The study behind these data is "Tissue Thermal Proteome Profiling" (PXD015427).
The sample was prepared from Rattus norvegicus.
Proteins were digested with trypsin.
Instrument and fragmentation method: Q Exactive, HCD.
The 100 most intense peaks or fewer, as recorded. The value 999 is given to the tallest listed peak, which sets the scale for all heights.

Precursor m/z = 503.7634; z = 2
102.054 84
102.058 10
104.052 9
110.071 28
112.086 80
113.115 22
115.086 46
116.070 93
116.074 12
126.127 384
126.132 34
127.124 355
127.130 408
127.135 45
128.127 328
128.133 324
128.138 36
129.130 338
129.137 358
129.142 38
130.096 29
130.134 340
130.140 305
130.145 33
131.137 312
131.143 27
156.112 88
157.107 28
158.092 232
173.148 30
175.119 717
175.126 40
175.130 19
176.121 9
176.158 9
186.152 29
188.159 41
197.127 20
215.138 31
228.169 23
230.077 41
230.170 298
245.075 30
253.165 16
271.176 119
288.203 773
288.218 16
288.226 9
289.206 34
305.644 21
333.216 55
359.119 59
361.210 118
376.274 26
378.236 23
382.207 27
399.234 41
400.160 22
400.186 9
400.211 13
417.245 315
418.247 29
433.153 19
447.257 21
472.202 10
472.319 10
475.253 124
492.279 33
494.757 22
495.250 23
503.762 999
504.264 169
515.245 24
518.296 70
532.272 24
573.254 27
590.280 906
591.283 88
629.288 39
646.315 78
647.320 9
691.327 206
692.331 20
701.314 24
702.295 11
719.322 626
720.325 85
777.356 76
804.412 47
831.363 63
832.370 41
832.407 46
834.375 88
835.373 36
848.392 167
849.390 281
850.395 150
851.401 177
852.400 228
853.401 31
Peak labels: 102.054: imm(E) | 104.052: imm(M) | 112.086: imm(R-NH3) | 126.127: tag reporter | 126.132: tag reporter | 127.124: tag reporter | 127.130: tag reporter | 127.135: tag reporter | 128.127: tag reporter | 128.133: tag reporter | 128.138: tag reporter | 129.130: tag reporter | 129.137: tag reporter | 129.142: tag reporter | 130.134: tag reporter | 130.140: tag reporter | 130.145: tag reporter | 131.137: tag reporter | 131.143: tag reporter | 157.107: y1-H2O | 158.092: y1-NH3 | 175.119: y1 | 176.121: y1 M+1 | 230.077: internal-GGD | 230.170: cleaved tag | 245.075: internal-DE | 271.176: y2-NH3 | 288.203: y2 | 289.206: y2 M+1 | 333.216: a1 | 359.119: internal-GGDE | 361.210: b1 | 399.234: y3-H2O | 417.245: y3 | 418.247: y3 M+1 | 447.257: a3 | 475.253: b3 | 494.757: p-H2O^2 | 495.250: p-NH3^2 | 503.762: p^2 | 504.264: p^2 M+1 | 515.245: y4-NH3 | 532.272: y4 | 590.280: b4 | 591.283: b4 M+1 | 629.288: y6-NH3 | 646.315: y6 | 647.320: y6 M+1 | 691.327: a5 | 692.331: a5 M+1 | 701.314: b5-H2O | 719.322: b5 | 720.325: b5 M+1 | 804.412: a6 | 832.407: b6
ID: (+229.16)-MGGDELR
P(correct): 75%
Not ruled out: n/a
Measured neutral mass: 1005.512 Da